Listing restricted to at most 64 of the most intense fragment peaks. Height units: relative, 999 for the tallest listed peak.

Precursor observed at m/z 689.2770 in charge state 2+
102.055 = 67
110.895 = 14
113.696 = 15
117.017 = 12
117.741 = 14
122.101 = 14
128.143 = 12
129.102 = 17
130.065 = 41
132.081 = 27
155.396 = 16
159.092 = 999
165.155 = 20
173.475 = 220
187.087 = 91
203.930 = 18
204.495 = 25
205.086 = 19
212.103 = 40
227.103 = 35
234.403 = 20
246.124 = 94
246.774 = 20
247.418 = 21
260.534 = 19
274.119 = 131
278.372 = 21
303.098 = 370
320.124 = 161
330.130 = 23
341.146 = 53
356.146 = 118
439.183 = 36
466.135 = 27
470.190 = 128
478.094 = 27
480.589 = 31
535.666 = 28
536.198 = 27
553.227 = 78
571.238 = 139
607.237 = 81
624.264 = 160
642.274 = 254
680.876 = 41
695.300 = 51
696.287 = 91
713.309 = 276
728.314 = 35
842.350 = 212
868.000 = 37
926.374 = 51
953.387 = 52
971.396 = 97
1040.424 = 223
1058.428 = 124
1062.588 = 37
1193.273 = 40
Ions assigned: 320.124 is y2 +WD, 536.198 is y4 +ES, 212.103 is b2 +NP, 341.146 is b3 +E, 470.190 is b4 +E, 571.238 is b5 +T, 642.274 is b6 +A, 713.309 is b7 +A, 842.350 is b8 +E, 971.396 is b9 +E, 1058.428 is b10 +S, 553.227 is b5-H2O, 624.264 is b6-H2O, 695.300 is b7-H2O, 696.287 is b7-NH3, 953.387 is b9-H2O, 1040.424 is b10-H2O, 227.103 is internal PE, 246.124 is internal SW-CO, 274.119 is internal SW, 330.130 is internal AEE, 356.146 is internal PEE, 102.055 is Imm-E, 159.092 is Imm-W
Suggested sequence: NPEETAAEESWD 0.98
PTMs: none
Share of listed intensity explained: 71%
Bond coverage: 9 of 11
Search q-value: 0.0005
Measured neutral mass: 1376.539 Da
Residues whose order the peaks leave open: N1-P2, W11-D12

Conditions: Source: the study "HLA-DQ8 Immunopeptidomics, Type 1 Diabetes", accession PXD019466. Material from Homo sapiens was analysed. Experimental condition: material: B lymphoblastoid cells (EBV-transformed), HLA-DQ8 immunopurified peptides; extract: anti-HLA-DQ immunoaffinity, acid elution. Enzyme field: none; sample not digested. The instrument used was Orbitrap Fusion.